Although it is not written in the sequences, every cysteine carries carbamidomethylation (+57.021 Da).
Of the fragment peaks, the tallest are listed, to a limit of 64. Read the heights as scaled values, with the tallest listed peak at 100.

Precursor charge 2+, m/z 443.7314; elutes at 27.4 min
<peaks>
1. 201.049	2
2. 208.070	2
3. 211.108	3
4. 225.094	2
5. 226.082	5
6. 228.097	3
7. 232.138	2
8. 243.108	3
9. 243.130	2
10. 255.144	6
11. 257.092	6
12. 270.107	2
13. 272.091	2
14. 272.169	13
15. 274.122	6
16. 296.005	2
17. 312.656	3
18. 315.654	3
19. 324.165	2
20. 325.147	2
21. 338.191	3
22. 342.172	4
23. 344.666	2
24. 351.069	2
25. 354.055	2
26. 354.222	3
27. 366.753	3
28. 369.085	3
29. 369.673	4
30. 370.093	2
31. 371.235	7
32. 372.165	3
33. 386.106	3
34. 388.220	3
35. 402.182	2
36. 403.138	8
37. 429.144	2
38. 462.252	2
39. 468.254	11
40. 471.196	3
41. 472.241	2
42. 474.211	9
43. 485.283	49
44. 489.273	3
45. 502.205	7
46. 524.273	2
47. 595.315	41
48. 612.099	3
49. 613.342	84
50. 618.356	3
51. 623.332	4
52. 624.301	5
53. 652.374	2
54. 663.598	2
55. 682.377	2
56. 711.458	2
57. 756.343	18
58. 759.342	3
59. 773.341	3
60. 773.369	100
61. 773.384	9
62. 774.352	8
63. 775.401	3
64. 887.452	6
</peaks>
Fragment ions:
- y2 +PR, 272.17
- y3 +V, 371.24
- y4 +N, 485.28
- y5 +Q, 613.34
- y6 +C, 773.37
- b2 +IC, 274.12
- b3 +Q, 402.18
- y2-NH3, 255.14
- y4-NH3, 468.25
- y6-NH3, 756.34
- internal-QN, 243.11
- internal-CQN, 403.14
- internal-CQNV, 502.21
Top hit: ICQNVPR
Confidence in the match: near certain
Chemical formula: C36H63N13O11S
Protein's organism: Caulobacter vibrioides
Neutral mass: 885.448 Da
Order not shown by the fragments: P6-R7

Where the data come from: Species sampled: Caulobacter vibrioides NA1000. Conditions of this sample: strain: NA1000; material: whole cells. Cleavage enzyme: trypsin. Spectrometer: timsTOF Pro.